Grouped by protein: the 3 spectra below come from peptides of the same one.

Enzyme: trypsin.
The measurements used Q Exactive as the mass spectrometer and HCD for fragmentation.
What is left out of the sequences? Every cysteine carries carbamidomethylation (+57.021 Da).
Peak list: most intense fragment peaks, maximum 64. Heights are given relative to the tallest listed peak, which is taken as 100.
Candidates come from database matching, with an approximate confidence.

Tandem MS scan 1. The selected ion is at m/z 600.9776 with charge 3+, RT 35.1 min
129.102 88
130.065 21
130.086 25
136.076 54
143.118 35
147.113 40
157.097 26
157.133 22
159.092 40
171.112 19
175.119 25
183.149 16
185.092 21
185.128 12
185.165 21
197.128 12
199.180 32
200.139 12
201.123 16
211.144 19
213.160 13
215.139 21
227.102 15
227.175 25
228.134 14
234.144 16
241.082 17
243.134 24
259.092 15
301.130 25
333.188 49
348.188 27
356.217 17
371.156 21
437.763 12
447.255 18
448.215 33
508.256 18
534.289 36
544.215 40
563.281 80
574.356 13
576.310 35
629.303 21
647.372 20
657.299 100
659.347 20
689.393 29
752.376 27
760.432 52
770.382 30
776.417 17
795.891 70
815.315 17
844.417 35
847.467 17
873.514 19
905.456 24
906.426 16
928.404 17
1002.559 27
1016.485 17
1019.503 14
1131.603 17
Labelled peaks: 159.092 [imm W], 175.119 [y(1)], 183.149 [a(2)], 211.144 [b(2)], 333.188 [y(3)], 371.156 [int(PSGE)], 448.215 [y(4)], 563.281 [y(15)+++], 576.310 [y(5)], 659.347 [y(11)++], 689.393 [y(6)], 752.376 [y(13)++], 760.432 [y(7)], 795.891 [y(14)++], 844.417 [y(15)++], 873.514 [y(8)], 928.404 [b(8)], 1002.559 [y(9)], 1131.603 [y(10)]
Best candidate: IPSGEWEEIALKDGTR 99%

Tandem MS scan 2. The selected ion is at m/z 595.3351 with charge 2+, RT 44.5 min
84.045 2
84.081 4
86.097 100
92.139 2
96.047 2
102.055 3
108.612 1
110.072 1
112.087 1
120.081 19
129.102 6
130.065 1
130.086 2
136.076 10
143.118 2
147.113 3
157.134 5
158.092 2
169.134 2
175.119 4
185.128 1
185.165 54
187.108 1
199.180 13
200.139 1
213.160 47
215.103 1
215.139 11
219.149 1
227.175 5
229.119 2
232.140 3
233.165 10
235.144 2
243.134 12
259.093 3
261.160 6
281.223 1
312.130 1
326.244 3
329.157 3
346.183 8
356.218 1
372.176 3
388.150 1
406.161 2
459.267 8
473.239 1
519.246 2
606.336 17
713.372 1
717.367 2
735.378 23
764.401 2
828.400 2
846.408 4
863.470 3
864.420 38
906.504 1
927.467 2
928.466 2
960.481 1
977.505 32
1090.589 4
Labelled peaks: 84.045 [imm E-H2O], 86.097 [imm L/I], 102.055 [imm E], 112.087 [imm R-NH3], 120.081 [imm F], 158.092 [y(1)-NH3], 175.119 [y(1)], 185.165 [a(2)], 199.180 [int(LI-CO)], 213.160 [b(2)], 215.139 [int(IE-CO)], 227.175 [int(LI)], 232.140 [y(2)], 233.165 [int(FI-CO)], 243.134 [int(IE)], 259.093 [int(EE)], 261.160 [int(FI)], 326.244 [b(3)], 329.157 [y(3)-NH3], 346.183 [y(3)], 356.218 [int(LIE)], 372.176 [int(IEE)], 388.150 [int(EEF-H2O)], 406.161 [int(EEF)], 459.267 [y(4)], 519.246 [int(IEEF)], 606.336 [y(5)], 717.367 [y(6)-H2O], 735.378 [y(6)], 846.408 [y(7)-H2O], 864.420 [y(7)], 960.481 [y(8)-NH3], 977.505 [y(8)], 1090.589 [y(9)]
Best candidate: VLIEEFINGR 99%

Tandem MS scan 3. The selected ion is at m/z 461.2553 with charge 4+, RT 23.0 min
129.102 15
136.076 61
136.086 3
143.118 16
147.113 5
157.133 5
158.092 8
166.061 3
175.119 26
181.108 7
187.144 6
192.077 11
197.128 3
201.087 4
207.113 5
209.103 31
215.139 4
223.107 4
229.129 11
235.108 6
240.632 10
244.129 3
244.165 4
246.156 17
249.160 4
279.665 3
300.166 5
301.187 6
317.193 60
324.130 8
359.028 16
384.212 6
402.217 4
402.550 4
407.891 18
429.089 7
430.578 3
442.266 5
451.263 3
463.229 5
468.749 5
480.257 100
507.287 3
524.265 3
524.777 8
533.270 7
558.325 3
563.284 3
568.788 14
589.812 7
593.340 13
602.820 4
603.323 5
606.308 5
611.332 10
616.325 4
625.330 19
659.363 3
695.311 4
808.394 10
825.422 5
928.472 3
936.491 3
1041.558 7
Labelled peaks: 136.076 [imm Y], 158.092 [y(1)-NH3], 175.119 [y(1)], 181.108 [a(2)], 201.087 [int(EA)], 207.113 [int(YA-CO)], 209.103 [b(2)], 229.129 [y(2)-NH3], 235.108 [int(YA)], 240.632 [y(4)++], 244.129 [int(DK)], 246.156 [y(2)], 300.166 [y(3)-NH3], 317.193 [y(3)], 324.130 [b(3)], 442.266 [int(LKEA)], 463.229 [y(4)-NH3], 468.749 [b(8)++], 480.257 [y(4)], 524.265 [b(9)-H2O++], 533.270 [b(9)++], 568.788 [b(10)++], 593.340 [y(5)], 616.325 [b(11)-H2O++], 625.330 [b(11)++], 695.311 [b(6)], 808.394 [b(7)], 936.491 [b(8)]
Best candidate: AHDKNELKEALIYAAR 99%

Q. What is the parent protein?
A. D-alanine--D-alanine ligase (ddl, A3DGS7, Acetivibrio thermocellus).

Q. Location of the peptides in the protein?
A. IPSGEWEEIALKDGTR (60-75), AHDKNELKEALIYAAR (211-226), VLIEEFINGR (231-240).

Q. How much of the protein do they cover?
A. 11%, that is 42 of 376 residues.